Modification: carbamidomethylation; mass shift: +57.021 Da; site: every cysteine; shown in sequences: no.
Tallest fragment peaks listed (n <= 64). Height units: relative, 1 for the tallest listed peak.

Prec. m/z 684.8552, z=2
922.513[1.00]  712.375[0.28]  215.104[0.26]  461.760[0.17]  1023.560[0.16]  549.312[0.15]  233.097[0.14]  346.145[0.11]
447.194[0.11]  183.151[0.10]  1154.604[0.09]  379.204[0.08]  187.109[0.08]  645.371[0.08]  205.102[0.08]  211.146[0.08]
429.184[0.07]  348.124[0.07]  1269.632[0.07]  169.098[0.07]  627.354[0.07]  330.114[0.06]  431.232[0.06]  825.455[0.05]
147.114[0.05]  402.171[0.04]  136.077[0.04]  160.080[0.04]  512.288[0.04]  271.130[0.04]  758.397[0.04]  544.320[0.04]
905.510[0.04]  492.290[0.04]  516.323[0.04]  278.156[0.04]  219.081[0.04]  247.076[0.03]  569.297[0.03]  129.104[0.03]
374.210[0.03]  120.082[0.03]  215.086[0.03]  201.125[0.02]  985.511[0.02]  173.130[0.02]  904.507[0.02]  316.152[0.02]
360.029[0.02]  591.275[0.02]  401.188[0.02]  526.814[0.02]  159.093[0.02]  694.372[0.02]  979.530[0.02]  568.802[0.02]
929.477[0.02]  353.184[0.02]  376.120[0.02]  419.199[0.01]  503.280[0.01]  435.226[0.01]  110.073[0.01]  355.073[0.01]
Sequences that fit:
1) VDMTPIYGLTMK | 0.99
Modified residues: none
Molecular formula: C61H101N13O18S2
Theoretical neutral mass: 1367.6829 Da
Intensity explained: 83%
Organism: Homo sapiens
Measured neutral mass: 1367.696 Da
Order not shown by the fragments: none
Marked peaks:
922.513[1.00][y8]  712.375[0.28][y6]  215.104[0.26][b2]  461.760[0.17][y8^2]  1023.560[0.16][y9]  549.312[0.15][y5]  233.097[0.14][internal MT]  346.145[0.11][b3]
447.194[0.11][b4]  183.151[0.10][internal PI-CO]  1154.604[0.09][y10]  379.204[0.08][y3]  187.109[0.08][a2]  645.371[0.08][?]  205.102[0.08][internal MT-CO]  211.146[0.08][internal PI]
429.184[0.07][b4-H2O]  348.124[0.07][internal DMT]  1269.632[0.07][y11]  169.098[0.07][?]  627.354[0.07][?]  330.114[0.06][internal DMT-H2O]  431.232[0.06][internal PIYG]  825.455[0.05][y7]
147.114[0.05][y1]  402.171[0.04][?]  136.077[0.04][imm. Y]  160.080[0.04][?]  512.288[0.04][y9^2]  271.130[0.04][?]  758.397[0.04][?]  544.320[0.04][internal PIYGL]
905.510[0.04][?]  492.290[0.04][y4]  516.323[0.04][?]  278.156[0.04][y2]  219.081[0.04][internal DM-CO]  247.076[0.03][internal DM]  569.297[0.03][y10-NH3^2]  129.104[0.03][y1-H2O]
374.210[0.03][internal PIY]  120.082[0.03][?]  215.086[0.03][internal MT-H2O]  201.125[0.02][?]  985.511[0.02][?]  173.130[0.02][?]  904.507[0.02][y8-H2O]  316.152[0.02][?]
360.029[0.02][?]  591.275[0.02][?]  401.188[0.02][?]  526.814[0.02][?]  159.093[0.02][?]  694.372[0.02][?]  979.530[0.02][?]  568.802[0.02][y10-H2O^2]
929.477[0.02][?]  353.184[0.02][?]  376.120[0.02][?]  419.199[0.01][a4]  503.280[0.01][y9-H2O^2]  435.226[0.01][internal YGLT]  110.073[0.01][?]  355.073[0.01][?]

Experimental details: Species of origin: Homo sapiens. Digestion protease: trypsin. Fragmentation was carried out by HCD.